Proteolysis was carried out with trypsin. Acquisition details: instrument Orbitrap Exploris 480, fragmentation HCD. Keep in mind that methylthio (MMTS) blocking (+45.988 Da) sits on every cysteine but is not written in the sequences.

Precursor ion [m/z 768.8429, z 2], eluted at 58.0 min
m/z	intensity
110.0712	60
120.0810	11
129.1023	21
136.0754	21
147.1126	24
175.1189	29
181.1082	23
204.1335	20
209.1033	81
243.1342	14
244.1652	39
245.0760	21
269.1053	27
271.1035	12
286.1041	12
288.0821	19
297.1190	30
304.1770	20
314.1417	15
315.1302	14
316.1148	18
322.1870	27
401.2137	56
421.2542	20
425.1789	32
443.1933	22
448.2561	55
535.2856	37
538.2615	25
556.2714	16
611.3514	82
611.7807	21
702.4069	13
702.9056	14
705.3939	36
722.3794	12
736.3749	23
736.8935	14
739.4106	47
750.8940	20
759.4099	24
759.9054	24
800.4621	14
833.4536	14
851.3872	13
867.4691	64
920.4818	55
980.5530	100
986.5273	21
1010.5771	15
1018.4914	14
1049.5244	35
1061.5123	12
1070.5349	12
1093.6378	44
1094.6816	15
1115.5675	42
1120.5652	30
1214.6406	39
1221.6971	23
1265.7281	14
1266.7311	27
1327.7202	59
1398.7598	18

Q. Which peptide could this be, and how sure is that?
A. {"GDDEAESQGLSPFGK": "99%"}

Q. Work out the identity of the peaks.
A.
* 120.0810 = imm F
* 129.1023 = y1-H2O
* 147.1126 = y1
* 204.1335 = y2
* 288.0821 = b3
* 448.2561 = y4
* 535.2856 = y5
* 705.3939 = y7
* 833.4536 = y8
* 920.4818 = y9
* 1049.5244 = y10
* 1120.5652 = y11

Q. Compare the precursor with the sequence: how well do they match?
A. Theory gives m/z 768.8443; the error is then -1.8 ppm.

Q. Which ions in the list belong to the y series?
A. y1, y2, y4, y5, y7, y8, y9, y10 and y11.